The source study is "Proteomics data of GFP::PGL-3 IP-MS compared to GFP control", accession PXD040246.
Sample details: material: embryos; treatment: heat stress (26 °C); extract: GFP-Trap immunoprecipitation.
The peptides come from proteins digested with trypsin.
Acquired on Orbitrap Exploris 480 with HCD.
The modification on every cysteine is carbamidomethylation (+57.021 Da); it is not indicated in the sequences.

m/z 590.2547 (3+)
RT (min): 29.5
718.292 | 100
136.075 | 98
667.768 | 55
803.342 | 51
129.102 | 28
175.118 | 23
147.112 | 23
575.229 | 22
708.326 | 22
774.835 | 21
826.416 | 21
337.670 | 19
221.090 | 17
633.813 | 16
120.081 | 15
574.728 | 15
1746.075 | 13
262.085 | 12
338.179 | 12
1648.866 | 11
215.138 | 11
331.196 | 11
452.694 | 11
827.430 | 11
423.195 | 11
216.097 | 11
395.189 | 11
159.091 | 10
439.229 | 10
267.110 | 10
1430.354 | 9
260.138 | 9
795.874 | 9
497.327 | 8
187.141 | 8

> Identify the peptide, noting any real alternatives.
1. YGITWEDDDDRNNR [near certain, 99%]

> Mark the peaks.
136.08 imm(Y), 159.09 imm(W), 175.12 y_1, 215.14 int(IT), 221.09 b_2, 337.67 y_5++, 452.69 y_7++, 574.73 y_9++, 667.77 y_10++, 718.29 y_11++, 774.84 y_12++, 803.34 y_13++

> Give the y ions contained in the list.
y1, y5, y7, y9, y10, y11, y12 and y13.